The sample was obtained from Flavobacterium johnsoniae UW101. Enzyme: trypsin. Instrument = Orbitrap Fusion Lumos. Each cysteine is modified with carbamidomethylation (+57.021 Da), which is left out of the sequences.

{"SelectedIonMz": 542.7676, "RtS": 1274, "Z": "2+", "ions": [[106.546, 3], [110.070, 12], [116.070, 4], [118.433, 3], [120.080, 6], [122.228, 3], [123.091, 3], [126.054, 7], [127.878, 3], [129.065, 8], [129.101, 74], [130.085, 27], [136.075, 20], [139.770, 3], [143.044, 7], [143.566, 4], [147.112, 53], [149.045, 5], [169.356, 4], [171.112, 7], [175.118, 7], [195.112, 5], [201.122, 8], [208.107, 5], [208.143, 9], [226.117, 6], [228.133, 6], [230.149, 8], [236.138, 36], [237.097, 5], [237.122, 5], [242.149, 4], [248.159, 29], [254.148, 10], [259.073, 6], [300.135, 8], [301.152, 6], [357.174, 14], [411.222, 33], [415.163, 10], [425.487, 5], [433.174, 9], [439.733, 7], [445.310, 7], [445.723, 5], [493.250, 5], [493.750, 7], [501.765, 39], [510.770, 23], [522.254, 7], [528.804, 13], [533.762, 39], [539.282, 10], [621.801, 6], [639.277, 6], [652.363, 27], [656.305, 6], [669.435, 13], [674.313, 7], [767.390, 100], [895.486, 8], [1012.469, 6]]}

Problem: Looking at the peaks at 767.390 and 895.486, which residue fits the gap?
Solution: Delta = 128.096; match: lysine (K) (residue mass 128.095).

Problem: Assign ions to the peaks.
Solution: 129.101 [y1-H2O]; 130.085 [y1-NH3]; 136.075 [immonium Y]; 147.112 [y1]; 230.149 [y2-H2O]; 242.149 [int(IQ)]; 248.159 [y2]; 254.148 [b2-CH4SO]; 300.135 [b2-H2O]; 357.174 [int(DIQ)]; 411.222 [y3]; 415.163 [b3-H2O]; 433.174 [b3]; 439.733 [y7-NH3++]; 510.770 [precursor-CH4SO++]; 522.254 [y4-NH3]; 533.762 [precursor-H2O++]; 539.282 [y4]; 652.363 [y5]; 656.305 [b5-H2O]; 674.313 [b5]; 767.390 [y6]; 895.486 [y7]

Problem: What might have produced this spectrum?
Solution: [+42.0106]-M[+15.9949]KDIQYTK
Reliability: 99%

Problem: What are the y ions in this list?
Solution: y1, y2, y3, y4, y5, y6 and y7.

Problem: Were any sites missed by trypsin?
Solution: 1, after K2.